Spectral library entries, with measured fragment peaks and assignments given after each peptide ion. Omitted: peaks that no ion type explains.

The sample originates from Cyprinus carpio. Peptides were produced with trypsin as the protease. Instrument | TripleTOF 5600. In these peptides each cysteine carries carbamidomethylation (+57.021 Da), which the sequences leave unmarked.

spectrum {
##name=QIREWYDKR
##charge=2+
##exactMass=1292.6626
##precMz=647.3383
mz	int [%]	ion
158.094	2	y1-NH3
175.121	11	y1
214.157	2	a2
286.184	5	y2-NH3
303.214	60	y2
398.251	2	b3
401.211	2	y3-NH3
510.263	3	b4-NH3
527.290	3	b4
638.336	9	precursor-H2O++
638.829	7	precursor-NH3++
767.381	3	y5
859.416	2	b6-NH3
896.420	3	y6
973.442	7	b7-H2O
974.426	5	b7-NH3
991.460	100	b7
1101.563	2	b8-H2O
1119.553	8	b8
}
Certainty: confident

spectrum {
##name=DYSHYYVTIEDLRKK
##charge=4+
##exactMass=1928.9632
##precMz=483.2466
mz	int [%]	ion
102.055	8	immonium E
130.085	9	y1-NH3
136.077	25	immonium Y
225.098	23	internal-SH
251.103	54	a2
272.701	13	y4++
279.099	9	b2
388.165	31	internal-YSH
451.281	13	y7++
485.178	12	b4-H2O
501.800	33	y8++
544.394	55	y4
551.222	12	internal-YSHY
659.422	42	y5
666.250	10	b5
714.395	27	y11++
788.459	100	y6
829.318	29	b6
1002.593	19	y8
}
Certainty: confident

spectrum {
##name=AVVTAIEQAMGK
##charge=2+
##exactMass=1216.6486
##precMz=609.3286
mz	int [%]	ion
143.118	23	a2
171.111	28	b2
201.122	14	internal-VT
270.183	14	b3
335.174	17	y3
442.229	18	internal-AIEQ
663.309	47	y6
776.393	68	y7
847.430	38	y8
948.477	100	y9
}
Certainty: confident